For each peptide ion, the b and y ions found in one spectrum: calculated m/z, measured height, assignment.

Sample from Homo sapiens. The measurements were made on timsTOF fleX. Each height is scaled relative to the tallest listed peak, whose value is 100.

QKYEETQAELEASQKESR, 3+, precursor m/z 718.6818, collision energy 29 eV
262.151 93 y2
519.289 76 y4
803.389 86 y14²⁺
805.416 46 y7
934.459 100 y8

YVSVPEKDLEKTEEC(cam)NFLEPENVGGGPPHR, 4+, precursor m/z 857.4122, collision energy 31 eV
339.178 91 y7²⁺
388.712 52 y8²⁺
409.231 63 y3
506.283 46 y4
558.781 70 y11²⁺
620.326 72 y6
644.843 98 b11²⁺
677.348 100 y7
753.378 59 y14²⁺
890.459 55 y9
961.446 70 b16²⁺
1019.502 23 y10
1034.980 87 b17²⁺
1069.982 67 y19²⁺
1116.554 22 y11
1156.044 16 b19²⁺
1326.113 46 b22²⁺
1375.647 50 b23²⁺
1432.668 78 b25²⁺

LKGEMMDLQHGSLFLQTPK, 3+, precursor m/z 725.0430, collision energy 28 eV
244.166 11 y2
345.213 96 y3
586.356 26 y5
620.794 98 b11²⁺
664.310 41 b12²⁺
684.885 91 y12²⁺
690.331 70 b6
807.919 67 y14²⁺
873.439 43 y15²⁺
933.540 46 y8
966.471 100 y17²⁺
990.562 53 y9
1030.519 64 y18²⁺

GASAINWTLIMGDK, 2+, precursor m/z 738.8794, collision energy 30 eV
287.135 43 b4
319.161 43 y3
400.219 42 b5
450.202 65 y4
514.262 29 b6
563.286 26 y5
676.370 37 y6
700.341 26 b7
777.417 26 y7
801.389 39 b8
914.473 35 b9
963.497 88 y8
1027.557 13 b10
1077.540 100 y9
1158.598 9 b11
1190.624 24 y10
1261.661 21 y11
1348.693 10 y12

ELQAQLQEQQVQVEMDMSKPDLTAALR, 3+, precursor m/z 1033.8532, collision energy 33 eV
243.134 38 b2
371.193 48 b3
430.277 47 y4
442.230 31 b4
492.795 47 y9²⁺
570.288 76 b5
601.832 69 y11²⁺
644.409 37 y6
659.345 40 y12²⁺
683.372 87 b6
724.865 65 y13²⁺
789.387 43 y14²⁺
811.431 100 b7
838.921 17 y15²⁺
856.489 55 y8
902.950 45 y16²⁺
940.473 36 b8
952.484 49 y17²⁺
1016.514 47 y18²⁺
1068.532 22 b9
1071.616 24 y10
1080.543 74 y19²⁺
1122.535 72 b19²⁺
1145.064 44 y20²⁺
1196.591 42 b10
1202.656 38 y11
1209.094 72 y21²⁺
1265.636 50 y22²⁺
1329.665 47 y23²⁺
1365.183 6 y24²⁺
1522.786 7 b13
1651.829 26 b14

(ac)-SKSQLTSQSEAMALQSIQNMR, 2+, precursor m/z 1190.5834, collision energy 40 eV
748.377 8 y6
989.520 16 y8
1189.570 100 b11
1191.597 38 y10
1632.790 13 b15

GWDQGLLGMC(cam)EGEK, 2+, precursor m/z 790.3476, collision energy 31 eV
244.108 60 b2
276.155 30 y2
333.177 17 y3
359.135 23 b3
462.219 23 y4
487.194 45 b4
544.215 7 b5
622.250 55 y5
657.299 36 b6
753.291 20 y6
770.383 68 b7
810.312 100 y7
827.405 30 b8
923.396 37 y8
958.445 39 b9
1036.480 29 y9
1093.502 25 y10
1118.476 10 b10
1221.560 25 y11
1247.518 3 b11
1336.587 10 y12
1433.582 12 b13

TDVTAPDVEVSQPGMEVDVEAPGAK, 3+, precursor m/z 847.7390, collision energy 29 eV
417.198 90 b4
443.261 83 y5
488.235 55 b5
572.304 42 y6
650.316 100 y13²⁺
671.372 30 y7
714.345 66 y14²⁺
757.861 86 y15²⁺
786.399 61 y8
799.383 81 b8
807.396 54 y16²⁺
871.917 91 y17²⁺
885.468 54 y9
928.426 65 b9
1027.491 52 y20²⁺
1027.494 48 b10
1113.533 56 y22²⁺
1242.585 50 b12
1299.625 78 y13